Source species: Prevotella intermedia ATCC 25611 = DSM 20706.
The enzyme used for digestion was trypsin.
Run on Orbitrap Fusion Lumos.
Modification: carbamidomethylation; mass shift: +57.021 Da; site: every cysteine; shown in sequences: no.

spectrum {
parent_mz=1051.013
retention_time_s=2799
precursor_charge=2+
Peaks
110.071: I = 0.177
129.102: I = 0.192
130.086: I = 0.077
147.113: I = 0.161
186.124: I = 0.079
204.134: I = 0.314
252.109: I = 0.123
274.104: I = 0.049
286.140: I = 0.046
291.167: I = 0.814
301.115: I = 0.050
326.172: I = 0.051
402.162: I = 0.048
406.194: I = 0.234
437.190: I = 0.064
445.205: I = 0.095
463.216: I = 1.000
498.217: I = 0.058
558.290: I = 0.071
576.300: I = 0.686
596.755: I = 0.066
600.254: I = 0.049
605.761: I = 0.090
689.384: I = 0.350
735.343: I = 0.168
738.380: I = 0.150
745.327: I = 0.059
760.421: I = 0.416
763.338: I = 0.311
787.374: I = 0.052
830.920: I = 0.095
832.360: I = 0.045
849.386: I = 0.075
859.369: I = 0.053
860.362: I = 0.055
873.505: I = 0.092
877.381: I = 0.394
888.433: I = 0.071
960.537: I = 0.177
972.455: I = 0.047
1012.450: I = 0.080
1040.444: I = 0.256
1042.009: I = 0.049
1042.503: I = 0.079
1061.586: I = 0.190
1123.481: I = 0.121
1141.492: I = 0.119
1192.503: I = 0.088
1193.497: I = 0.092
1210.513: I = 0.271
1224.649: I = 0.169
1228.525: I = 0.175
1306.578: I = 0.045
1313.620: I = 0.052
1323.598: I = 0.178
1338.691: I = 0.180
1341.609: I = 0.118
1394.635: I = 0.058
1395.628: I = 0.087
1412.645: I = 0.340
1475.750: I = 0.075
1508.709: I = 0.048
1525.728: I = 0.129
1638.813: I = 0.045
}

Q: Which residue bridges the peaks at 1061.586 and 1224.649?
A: Gap: 163.063 | Match: tyrosine (Y) | Residue mass: 163.063

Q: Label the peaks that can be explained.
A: 463.216: y5; 291.167: y3; 576.300: y6; 760.421: y8; 877.381: b8; 689.384: y7; 1412.645: b13; 204.134: y2; 763.338: b7; 1210.513: b11-H2O; 1040.444: b9; 406.194: y4; 129.102: y1-H2O; 1061.586: y11; 1338.691: y13; 1323.598: b12-H2O; 110.071: H immonium; 960.537: y10; 1228.525: b11; 1224.649: y12; 735.343: a7; 147.113: y1; 738.380: y14(2+); 1525.728: b14; 252.109: HN internal; 1123.481: b10-H2O; 1141.492: b10; 1341.609: b12; 830.920: y16(2+); 445.205: y5-H2O; 873.505: y9; 605.761: b11-H2O(2+); 1395.628: b13-NH3; 1012.450: a9; 1042.503: precursor-NH3(2+); 186.124: y2-H2O; 130.086: y1-NH3; 1475.750: y14; 849.386: a8; 558.290: y6-H2O; 888.433: y17(2+); 437.190: GQHN internal; 745.327: b7-H2O; 1394.635: b13-H2O; 498.217: b5; 860.362: b8-NH3; 859.369: b8-H2O; 1313.620: a12; 326.172: b3; 301.115: DGQ internal; 1042.009: precursor-H2O(2+); 274.104: TDG internal; 402.162: TDGQ internal; 1508.709: b14-NH3; 286.140: LGD internal; 1638.813: b15

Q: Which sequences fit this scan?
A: (pyro)-QLTDGQHNYTSIALLGDSGK - 0.99

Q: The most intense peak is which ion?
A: The m/z 463.216 peak is y5, meaning the last 5 residues (GDSGK), charge 1+.

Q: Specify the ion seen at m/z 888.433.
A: m/z 888.433 is due to y17(2+), that is, the last 17 residues (DGQHNYTSIALLGDSGK), charge 2+.